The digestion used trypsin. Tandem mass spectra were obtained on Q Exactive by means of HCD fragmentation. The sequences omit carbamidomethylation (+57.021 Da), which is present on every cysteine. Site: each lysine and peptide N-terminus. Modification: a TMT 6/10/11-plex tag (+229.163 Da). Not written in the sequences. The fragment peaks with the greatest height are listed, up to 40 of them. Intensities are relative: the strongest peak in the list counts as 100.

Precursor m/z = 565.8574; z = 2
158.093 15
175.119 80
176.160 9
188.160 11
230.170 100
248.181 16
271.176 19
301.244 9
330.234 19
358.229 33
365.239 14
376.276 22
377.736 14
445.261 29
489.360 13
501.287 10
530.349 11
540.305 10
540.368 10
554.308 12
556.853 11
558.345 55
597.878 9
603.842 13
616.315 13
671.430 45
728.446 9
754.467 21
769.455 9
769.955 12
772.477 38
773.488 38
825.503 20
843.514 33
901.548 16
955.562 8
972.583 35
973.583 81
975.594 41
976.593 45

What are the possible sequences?
QSLLTAIR (prob. 0.99)

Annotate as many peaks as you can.
175.119 -> y1+, 773.488 -> y7+, 358.229 -> b1+, 445.261 -> b2+, 558.345 -> b3+, 671.430 -> b4+, 772.477 -> b5+, 843.514 -> b6+, 158.093 -> y1-NH3+, 271.176 -> y2-NH3+, 754.467 -> b5-H2O+, 825.503 -> b6-H2O+, 330.234 -> a1+, 530.349 -> a3+, 556.853 -> p-H2O++, 230.170 -> whole tag

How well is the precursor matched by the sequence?
Against the calculated m/z of 565.8584, the error is -1.7 ppm.